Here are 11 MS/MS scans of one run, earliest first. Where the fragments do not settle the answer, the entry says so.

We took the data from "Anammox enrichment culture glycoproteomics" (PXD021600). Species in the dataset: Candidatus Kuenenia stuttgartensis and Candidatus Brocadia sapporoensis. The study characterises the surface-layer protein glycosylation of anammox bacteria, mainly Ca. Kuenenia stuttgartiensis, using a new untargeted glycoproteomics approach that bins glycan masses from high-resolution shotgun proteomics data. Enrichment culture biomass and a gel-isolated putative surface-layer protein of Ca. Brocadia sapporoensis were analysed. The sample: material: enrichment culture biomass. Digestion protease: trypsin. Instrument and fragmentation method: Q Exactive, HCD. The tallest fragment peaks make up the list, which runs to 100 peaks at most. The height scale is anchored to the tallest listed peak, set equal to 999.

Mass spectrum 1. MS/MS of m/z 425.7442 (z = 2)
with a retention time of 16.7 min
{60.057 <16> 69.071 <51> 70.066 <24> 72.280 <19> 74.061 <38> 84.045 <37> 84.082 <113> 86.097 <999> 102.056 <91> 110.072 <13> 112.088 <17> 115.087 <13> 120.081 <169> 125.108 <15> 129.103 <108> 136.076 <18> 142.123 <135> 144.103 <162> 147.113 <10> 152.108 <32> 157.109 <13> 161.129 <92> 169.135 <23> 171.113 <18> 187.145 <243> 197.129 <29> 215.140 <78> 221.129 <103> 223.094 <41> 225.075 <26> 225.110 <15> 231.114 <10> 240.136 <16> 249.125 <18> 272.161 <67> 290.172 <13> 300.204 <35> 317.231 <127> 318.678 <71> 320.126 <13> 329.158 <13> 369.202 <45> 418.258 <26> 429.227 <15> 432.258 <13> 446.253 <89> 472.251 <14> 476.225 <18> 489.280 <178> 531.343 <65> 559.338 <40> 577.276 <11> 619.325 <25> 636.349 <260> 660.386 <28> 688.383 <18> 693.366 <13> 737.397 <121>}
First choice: ITFGDR[Methyl]K 90%
Explained intensity: 68% | Cleavages seen: 6 of 6 | Order not shown by the fragments: none
Annotated peaks:
immonium T: 74.061
immonium K-NH3: 84.082
immonium L/I: 86.097
immonium F: 120.081
y1-H2O: 129.103
y1: 147.113
a2: 187.145
b2-H2O: 197.129
b2: 215.140
int. TF-CO: 221.129
int. TF-H2O: 231.114
int. TF: 249.125
y2-NH3: 300.204
y2: 317.231
y5++: 318.678
int. FGD: 320.126
y6++: 369.202
y3: 432.258
y4-NH3: 472.251
y4: 489.280
y5-NH3: 619.325
y5: 636.349
y6: 737.397

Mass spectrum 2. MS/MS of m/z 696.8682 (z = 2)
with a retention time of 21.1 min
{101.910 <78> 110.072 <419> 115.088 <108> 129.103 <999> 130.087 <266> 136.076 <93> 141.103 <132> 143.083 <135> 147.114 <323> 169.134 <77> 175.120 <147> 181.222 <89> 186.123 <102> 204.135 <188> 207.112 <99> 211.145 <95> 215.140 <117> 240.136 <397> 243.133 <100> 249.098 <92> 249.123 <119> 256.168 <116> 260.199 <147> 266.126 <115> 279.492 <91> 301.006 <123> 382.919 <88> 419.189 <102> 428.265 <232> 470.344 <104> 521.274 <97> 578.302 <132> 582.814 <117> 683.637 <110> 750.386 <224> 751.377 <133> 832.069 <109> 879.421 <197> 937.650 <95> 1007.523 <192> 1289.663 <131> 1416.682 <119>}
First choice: AAIEKETAGC[Carbamidomethyl]TIK isolated at M+1 99%
Explained intensity: 42% | Cleavages seen: 9 of 12 | Order not shown by the fragments: T7-A8, C10-T11
Annotated peaks:
a2: 115.088
y1-H2O: 129.103
y1-NH3: 130.087
b2: 143.083
y1: 147.114
b3: 256.168
y2: 260.199
y4: 521.274
y5: 578.302
y7: 750.386
y8: 879.421
y9: 1007.523

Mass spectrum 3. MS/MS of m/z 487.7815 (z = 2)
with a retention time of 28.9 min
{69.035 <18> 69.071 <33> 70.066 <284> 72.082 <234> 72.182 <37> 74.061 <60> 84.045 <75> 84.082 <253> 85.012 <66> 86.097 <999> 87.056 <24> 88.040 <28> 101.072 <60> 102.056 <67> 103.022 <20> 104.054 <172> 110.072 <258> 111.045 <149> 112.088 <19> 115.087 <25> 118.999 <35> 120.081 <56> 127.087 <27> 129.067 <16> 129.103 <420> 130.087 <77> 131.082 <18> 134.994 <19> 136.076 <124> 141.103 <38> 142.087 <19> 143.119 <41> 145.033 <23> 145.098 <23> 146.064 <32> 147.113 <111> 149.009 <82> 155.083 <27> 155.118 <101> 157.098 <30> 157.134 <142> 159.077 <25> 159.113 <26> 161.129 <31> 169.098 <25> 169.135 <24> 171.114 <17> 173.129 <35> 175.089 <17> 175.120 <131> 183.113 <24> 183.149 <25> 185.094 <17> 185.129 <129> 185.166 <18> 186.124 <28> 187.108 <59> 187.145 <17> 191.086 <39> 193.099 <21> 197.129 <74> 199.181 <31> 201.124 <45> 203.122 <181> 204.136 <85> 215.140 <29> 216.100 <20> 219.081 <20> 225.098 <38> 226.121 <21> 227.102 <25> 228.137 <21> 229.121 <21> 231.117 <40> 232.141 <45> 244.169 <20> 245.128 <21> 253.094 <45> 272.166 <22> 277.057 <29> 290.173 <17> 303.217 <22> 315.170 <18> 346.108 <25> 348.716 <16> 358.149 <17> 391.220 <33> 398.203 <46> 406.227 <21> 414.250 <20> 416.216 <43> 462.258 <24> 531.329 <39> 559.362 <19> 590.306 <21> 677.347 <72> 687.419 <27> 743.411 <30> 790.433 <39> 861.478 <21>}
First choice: LAISQATE[Methyl]K 75%
Annotated peaks:
immonium T: 74.061
immonium Q-NH3: 84.045
immonium K-NH3: 84.082
immonium L/I: 86.097
immonium Q: 101.072
y1-H2O: 129.103
y1-NH3: 130.087
y1: 147.113
a2: 157.134
b2: 185.129
y2: 290.173
y3: 391.220
y4: 462.258
y6: 677.347
y7: 790.433
y8: 861.478

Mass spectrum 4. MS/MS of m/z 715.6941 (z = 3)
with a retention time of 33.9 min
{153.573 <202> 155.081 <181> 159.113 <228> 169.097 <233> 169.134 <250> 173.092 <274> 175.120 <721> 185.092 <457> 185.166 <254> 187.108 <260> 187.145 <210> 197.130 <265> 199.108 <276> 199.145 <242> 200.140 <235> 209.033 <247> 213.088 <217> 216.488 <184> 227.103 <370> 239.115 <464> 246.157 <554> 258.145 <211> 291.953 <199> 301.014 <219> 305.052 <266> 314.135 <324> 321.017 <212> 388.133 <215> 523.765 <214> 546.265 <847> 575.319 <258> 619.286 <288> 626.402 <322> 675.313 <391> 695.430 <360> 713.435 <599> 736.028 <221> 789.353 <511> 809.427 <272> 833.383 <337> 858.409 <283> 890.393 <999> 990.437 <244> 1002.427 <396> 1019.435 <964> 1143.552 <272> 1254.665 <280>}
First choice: KRVEISPESVETNENGEAR isolated at M+1 99%
Explained intensity: 57% | Cleavages seen: 9 of 18 | Order not shown by the fragments: K1-I5, P7-V10, N15-E17
Annotated peaks:
int. SV-CO: 159.113
int. SV-H2O: 169.097
y1: 175.120
int. SP: 185.092
int. SV: 187.108
int. PE-CO: 199.108
int. PE: 227.103
y2: 246.157
int. SPE: 314.135
y5: 546.265
b5: 626.402
y6: 675.313
b6-H2O: 695.430
b6: 713.435
y7: 789.353
y8: 890.393
y9-NH3: 1002.427
y9: 1019.435
b11: 1254.665

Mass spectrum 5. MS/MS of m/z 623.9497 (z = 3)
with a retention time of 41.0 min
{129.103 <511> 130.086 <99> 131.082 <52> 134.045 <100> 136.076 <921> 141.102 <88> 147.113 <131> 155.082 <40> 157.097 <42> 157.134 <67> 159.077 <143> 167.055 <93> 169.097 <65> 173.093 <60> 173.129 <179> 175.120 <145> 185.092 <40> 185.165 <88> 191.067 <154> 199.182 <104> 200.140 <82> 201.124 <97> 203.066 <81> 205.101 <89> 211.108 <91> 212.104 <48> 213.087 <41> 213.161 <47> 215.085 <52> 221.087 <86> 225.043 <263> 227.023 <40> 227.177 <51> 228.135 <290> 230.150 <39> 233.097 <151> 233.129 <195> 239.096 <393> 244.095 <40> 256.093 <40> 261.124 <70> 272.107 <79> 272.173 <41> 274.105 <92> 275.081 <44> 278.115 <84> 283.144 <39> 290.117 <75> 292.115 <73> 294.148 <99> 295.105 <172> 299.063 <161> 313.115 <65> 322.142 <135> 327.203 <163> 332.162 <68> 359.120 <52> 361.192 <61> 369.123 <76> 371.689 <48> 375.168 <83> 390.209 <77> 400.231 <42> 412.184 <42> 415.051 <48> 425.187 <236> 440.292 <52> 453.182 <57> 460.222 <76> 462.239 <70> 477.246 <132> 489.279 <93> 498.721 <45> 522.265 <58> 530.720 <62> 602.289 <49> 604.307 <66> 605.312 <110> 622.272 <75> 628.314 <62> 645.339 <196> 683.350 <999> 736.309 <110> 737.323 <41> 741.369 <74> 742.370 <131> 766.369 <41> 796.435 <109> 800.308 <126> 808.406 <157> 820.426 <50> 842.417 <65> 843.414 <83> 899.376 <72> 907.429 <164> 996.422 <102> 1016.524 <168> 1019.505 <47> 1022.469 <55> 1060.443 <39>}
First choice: AKYNPAYPYNC[Carbamidomethyl]TMM[Oxidation]K isolated at M+2 95%; AKYNPAYPYNC[Carbamidomethyl]TM[Oxidation]MK isolated at M+2 5%
Explained intensity: 31% | Cleavages seen: 8 of 14 | Order not shown by the fragments: A1-K2, Y3-N4, P5-A6, P8-Y9, N10-T12
Annotated peaks (first sequence):
y1-H2O: 129.103
y1-NH3: 130.086
immonium Y: 136.076
y1: 147.113
b2: 200.140
y2-CH4SO: 230.150
y2: 294.148
int. PAY: 332.162
y3-CH4SO: 361.192
int. YNP: 375.168
y3: 425.187
b4-NH3: 460.222
y4-CH4SO: 462.239
b4: 477.246
y8-CH4SO++: 498.721
y8++: 530.720
y5-CH4SO: 622.272
b6-NH3: 628.314
b6: 645.339
y6-CH4SO: 736.309
y6: 800.308
b7: 808.406
y7-CH4SO: 899.376
y8: 1060.443

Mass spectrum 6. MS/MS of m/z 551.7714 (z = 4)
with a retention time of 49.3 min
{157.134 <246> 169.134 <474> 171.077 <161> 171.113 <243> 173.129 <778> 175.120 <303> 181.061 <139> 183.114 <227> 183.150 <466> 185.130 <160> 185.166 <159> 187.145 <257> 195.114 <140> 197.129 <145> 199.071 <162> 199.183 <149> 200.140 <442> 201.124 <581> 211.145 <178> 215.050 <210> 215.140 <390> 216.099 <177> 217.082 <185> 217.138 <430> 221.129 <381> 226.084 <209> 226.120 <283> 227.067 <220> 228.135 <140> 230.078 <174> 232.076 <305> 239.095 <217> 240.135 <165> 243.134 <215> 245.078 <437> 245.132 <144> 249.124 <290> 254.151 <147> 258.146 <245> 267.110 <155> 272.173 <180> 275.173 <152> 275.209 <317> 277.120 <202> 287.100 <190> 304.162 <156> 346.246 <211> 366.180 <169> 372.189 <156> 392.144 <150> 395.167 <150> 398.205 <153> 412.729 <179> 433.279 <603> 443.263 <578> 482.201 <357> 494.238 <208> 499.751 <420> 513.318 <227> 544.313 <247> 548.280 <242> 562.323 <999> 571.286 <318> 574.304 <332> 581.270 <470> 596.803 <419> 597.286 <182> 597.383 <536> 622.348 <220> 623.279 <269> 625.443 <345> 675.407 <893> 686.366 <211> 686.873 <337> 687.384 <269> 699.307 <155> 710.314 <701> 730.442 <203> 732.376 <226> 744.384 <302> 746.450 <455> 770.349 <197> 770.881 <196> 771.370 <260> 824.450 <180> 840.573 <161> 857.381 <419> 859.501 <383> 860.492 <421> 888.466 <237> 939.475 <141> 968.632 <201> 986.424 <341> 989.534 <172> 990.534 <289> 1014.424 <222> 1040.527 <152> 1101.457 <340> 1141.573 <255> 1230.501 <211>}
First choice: ISGAEHVEFEDENALESAKK isolated at M+1 99%
Explained intensity: 26% | Cleavages seen: 10 of 19 | Order not shown by the fragments: I1-S2, A4-D11
Annotated peaks:
a2: 173.129
b2-H2O: 183.114
b2: 201.124
int. SGA: 216.099
b3-H2O: 240.135
b3: 258.146
y2: 275.209
y3: 346.246
int. EHV: 366.180
int. FED: 392.144
int. GAEH: 395.167
y4: 433.279
y5-H2O: 544.313
y5: 562.323
y6: 675.407
y7: 746.450
y8: 860.492
y9: 989.534
y9 13C: 990.534

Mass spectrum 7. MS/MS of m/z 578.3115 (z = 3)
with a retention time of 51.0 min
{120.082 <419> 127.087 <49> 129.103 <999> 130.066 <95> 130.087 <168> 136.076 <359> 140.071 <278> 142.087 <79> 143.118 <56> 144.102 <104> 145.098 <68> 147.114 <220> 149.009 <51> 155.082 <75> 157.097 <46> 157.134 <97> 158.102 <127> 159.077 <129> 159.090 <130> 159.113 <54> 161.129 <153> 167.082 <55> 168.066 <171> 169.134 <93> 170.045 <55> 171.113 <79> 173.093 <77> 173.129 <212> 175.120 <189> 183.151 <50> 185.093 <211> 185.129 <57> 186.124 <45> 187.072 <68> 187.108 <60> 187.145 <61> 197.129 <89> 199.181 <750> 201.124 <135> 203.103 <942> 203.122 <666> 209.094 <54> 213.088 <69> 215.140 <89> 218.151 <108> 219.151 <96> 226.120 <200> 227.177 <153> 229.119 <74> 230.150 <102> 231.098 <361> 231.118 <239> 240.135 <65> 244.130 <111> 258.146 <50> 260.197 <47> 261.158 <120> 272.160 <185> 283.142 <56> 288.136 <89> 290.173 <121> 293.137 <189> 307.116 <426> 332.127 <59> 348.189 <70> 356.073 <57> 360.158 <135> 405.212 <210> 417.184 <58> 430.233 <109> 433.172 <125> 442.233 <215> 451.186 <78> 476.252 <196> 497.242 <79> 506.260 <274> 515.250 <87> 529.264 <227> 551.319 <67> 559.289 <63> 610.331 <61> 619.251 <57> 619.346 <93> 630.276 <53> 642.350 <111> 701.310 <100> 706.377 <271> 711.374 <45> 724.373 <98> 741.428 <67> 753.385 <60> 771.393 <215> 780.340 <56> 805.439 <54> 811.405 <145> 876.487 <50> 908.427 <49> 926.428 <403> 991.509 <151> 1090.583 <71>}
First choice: LIDGDKVDAVSLTGSNK isolated at M+1 99%
Explained intensity: 29% | Cleavages seen: 12 of 16 | Order not shown by the fragments: D3-K6
Annotated peaks:
y1-H2O: 129.103
y1-NH3: 130.087
y1: 147.114
a2: 199.181
b2: 227.177
int. AVS-H2O: 240.135
y2-NH3: 244.130
int. AVS: 258.146
y2: 261.158
int. LTG: 272.160
y3: 348.189
y4: 405.212
y9-NH3++: 430.233
y5: 506.260
y6: 619.346
b6: 642.350
y7: 706.377
b7: 741.428
y15++: 753.385
y8: 805.439
y9: 876.487
y10: 991.509
y11: 1090.583

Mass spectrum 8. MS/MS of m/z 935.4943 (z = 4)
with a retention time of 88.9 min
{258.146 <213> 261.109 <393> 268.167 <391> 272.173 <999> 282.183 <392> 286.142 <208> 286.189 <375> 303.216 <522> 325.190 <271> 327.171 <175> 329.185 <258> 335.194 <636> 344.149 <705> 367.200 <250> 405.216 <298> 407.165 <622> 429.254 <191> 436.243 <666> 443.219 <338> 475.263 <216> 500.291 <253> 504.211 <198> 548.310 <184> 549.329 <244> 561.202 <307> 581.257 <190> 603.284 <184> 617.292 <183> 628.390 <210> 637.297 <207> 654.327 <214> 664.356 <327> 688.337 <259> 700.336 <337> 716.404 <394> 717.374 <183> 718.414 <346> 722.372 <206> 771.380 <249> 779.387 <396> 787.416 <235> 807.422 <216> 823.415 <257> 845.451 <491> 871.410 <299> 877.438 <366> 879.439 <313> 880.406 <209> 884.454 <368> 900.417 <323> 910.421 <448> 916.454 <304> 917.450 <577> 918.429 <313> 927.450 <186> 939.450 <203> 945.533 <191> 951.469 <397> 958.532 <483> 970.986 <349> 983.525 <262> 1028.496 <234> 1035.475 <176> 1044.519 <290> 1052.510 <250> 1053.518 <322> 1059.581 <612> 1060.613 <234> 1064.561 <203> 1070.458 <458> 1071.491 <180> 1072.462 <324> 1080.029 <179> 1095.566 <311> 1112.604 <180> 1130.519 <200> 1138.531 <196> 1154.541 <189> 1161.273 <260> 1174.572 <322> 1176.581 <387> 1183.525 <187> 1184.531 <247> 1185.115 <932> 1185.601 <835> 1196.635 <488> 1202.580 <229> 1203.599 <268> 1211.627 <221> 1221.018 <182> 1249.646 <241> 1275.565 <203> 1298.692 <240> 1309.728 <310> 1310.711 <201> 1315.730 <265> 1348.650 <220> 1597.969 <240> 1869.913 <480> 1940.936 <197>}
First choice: EKPVAGPYDAIVKPIAFAPC[Carbamidomethyl]TSDIHTIEGAIGDRK isolated at M+2 90%
Explained intensity: 30% | Cleavages seen: 16 of 34 | Order not shown by the fragments: E1-K2, P3-A10, V12-K13, P14-I15, P19-D23, G29-I31, G32-D33, R34-K35
Annotated peaks:
b2: 258.146
int. PVA: 268.167
int. PIA: 282.183
int. IGD: 286.142
y2-NH3: 286.189
y2: 303.216
int. PVAG: 325.190
y4: 475.263
int. PIAFA: 500.291
int. PC[Carbamidomethyl]TSD: 561.202
y7: 716.404
y8: 845.451
b9-H2O: 939.450
y9: 958.532
y18++: 970.986
b10: 1028.496
y19++: 1044.519
y10: 1059.581
y20++: 1080.029
y22-NH3++: 1176.581
y22++: 1185.115
y11: 1196.635
y24++: 1298.692
y12: 1309.728
y17: 1869.913
y18: 1940.936

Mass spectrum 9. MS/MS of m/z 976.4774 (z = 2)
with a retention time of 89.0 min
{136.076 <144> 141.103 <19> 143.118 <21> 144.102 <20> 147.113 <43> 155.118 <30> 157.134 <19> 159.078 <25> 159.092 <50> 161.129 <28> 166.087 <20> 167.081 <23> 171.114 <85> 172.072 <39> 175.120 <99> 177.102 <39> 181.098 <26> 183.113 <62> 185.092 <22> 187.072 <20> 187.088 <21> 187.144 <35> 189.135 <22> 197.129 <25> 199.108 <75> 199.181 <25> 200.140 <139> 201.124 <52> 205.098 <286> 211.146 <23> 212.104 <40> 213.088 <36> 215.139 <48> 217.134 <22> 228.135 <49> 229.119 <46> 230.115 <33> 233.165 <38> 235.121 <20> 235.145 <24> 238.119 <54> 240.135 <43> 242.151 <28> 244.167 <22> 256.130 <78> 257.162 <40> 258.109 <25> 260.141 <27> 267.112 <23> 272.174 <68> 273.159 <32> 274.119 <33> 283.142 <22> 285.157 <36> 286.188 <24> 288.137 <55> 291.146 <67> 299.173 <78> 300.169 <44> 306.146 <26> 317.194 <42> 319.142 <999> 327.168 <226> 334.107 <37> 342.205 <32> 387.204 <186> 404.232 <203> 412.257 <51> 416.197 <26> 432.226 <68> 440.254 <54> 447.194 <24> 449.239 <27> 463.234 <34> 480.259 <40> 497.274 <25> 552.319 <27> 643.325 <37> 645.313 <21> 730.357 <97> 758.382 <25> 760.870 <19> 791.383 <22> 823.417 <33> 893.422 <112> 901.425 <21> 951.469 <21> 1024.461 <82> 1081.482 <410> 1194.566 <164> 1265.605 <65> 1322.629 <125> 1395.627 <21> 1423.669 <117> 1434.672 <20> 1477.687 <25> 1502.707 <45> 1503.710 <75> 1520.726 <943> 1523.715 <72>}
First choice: FGNIPTGAIGMYSYYQR[Methyl] 85%
Explained intensity: 74% | Cleavages seen: 15 of 16 | Order not shown by the fragments: F1-G2
Annotated peaks:
immonium Y: 136.076
int. IG-CO: 143.118
int. TG: 159.078
int. IG: 171.114
int. GN: 172.072
a2: 177.102
int. PT-H2O: 181.098
b2-H2O: 187.088
y1: 189.135
int. PT: 199.108
int. NI-CO: 200.140
b2: 205.098
int. IP: 211.146
int. TGA-H2O: 212.104
int. NI: 228.135
int. TGA: 230.115
int. PTG-H2O: 238.119
int. GAI: 242.151
int. PTG: 256.130
int. GNI: 285.157
a3: 291.146
int. GAIG: 299.173
y2-NH3: 300.169
y2: 317.194
b3: 319.142
int. PTGA: 327.168
a4: 404.232
b4: 432.226
int. PTGAI: 440.254
y3-NH3: 463.234
y3: 480.259
int. PTGAIG: 497.274
y4: 643.325
y5: 730.357
b8: 758.382
y13++: 760.870
y6: 893.422
y7: 1024.461
y8: 1081.482
y9: 1194.566
y10: 1265.605
y11: 1322.629
y12: 1423.669
y13-H2O: 1502.707
y13-NH3: 1503.710
y13: 1520.726

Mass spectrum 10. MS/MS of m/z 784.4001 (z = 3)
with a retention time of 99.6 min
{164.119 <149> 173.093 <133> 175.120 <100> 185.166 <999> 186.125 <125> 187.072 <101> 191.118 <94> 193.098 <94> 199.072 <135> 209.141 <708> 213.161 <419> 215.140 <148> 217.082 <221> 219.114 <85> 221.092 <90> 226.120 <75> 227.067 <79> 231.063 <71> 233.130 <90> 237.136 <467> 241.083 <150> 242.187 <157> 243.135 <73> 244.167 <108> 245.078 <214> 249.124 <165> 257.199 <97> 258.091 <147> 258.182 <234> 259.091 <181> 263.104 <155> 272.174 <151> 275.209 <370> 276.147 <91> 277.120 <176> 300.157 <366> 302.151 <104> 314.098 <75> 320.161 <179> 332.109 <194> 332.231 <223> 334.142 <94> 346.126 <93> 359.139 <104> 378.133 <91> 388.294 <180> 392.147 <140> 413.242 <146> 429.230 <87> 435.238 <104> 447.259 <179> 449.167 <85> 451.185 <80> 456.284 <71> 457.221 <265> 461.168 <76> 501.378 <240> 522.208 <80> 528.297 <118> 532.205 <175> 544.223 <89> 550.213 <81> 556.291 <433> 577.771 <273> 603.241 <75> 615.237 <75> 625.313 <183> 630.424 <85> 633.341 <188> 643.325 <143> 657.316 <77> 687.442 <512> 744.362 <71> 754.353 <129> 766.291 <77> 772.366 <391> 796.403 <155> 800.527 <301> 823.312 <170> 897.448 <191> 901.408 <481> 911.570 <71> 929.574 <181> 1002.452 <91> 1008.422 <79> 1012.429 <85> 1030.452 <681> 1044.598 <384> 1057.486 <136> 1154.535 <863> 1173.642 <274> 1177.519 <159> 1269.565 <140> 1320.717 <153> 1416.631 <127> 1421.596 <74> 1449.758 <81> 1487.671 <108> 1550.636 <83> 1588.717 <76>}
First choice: HVGYVSEEEFEDELGELLKK isolated at M+1 90%
Explained intensity: 58% | Cleavages seen: 16 of 19 | Order not shown by the fragments: H1-V2, G3-Y4
Annotated peaks:
int. GE: 187.072
int. GY-CO: 193.098
int. SE-H2O: 199.072
a2: 209.141
int. EL-CO: 215.140
int. SE: 217.082
int. GY: 221.092
int. ED-H2O: 227.067
b2: 237.136
int. EE-H2O: 241.083
int. LK: 242.187
int. EL: 243.135
int. ED: 245.078
int. EF-CO: 249.124
y2-H2O: 257.199
y2-NH3: 258.182
int. EE: 259.091
y2: 275.209
b3-H2O: 276.147
int. EF: 277.120
int. ELG: 300.157
int. VGY: 320.161
int. SEE: 346.126
y3: 388.294
int. FED: 392.147
int. LGEL: 413.242
y8-H2O++: 456.284
b4: 457.221
y4: 501.378
a5: 528.297
b5: 556.291
b6-H2O: 625.313
y5: 630.424
b6: 643.325
y6: 687.442
b7-H2O: 754.353
b7: 772.366
y7: 800.527
b8: 901.408
y8-H2O: 911.570
y8: 929.574
a9: 1002.452
b9: 1030.452
y9: 1044.598
y10: 1173.642
b10: 1177.519
y11: 1320.717
b12: 1421.596
y12: 1449.758
b13: 1550.636

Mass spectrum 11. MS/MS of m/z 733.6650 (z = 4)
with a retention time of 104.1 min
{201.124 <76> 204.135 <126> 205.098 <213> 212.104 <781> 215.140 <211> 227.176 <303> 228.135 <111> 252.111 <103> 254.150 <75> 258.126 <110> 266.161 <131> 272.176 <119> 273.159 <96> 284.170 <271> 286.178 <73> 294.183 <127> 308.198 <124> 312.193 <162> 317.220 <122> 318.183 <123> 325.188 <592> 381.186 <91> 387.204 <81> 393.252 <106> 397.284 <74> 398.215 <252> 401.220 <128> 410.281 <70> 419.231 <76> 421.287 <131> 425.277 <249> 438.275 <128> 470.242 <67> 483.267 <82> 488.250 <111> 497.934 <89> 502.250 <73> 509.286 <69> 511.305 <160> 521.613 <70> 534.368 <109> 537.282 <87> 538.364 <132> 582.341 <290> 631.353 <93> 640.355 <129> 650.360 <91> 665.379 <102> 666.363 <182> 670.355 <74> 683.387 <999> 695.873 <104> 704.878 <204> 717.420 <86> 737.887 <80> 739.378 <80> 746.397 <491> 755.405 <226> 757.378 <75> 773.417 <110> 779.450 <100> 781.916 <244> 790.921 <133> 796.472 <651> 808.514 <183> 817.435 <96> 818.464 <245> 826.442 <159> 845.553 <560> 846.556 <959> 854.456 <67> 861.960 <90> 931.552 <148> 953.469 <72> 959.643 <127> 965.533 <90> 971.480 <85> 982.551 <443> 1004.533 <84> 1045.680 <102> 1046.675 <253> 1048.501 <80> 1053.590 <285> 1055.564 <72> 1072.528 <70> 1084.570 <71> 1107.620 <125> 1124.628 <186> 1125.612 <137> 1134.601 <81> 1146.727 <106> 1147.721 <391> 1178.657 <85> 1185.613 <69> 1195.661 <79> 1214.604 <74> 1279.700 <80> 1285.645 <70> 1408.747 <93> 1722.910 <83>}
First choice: LIPNLLTIRPSDATETAAAWITALNHK isolated at M+1 90%
Explained intensity: 35% | Cleavages seen: 12 of 26 | Order not shown by the fragments: P3-N4, L5-T16, H26-K27
Annotated peaks:
b2: 227.176
y7+++: 266.161
y2: 284.170
int. ITA: 286.178
int. IPN: 325.188
y3-NH3: 381.186
y3: 398.215
int. WIT: 401.220
a4: 410.281
b4: 438.275
y8-NH3++: 483.267
y4: 511.305
y5: 582.341
y12-NH3++: 640.355
y6-H2O: 665.379
y6-NH3: 666.363
y6: 683.387
y7-NH3: 779.450
y15-NH3++: 790.921
y7: 796.472
y8-NH3: 965.533
y8: 982.551
y9: 1053.590
y10: 1124.628
y11: 1195.661
y12-NH3: 1279.700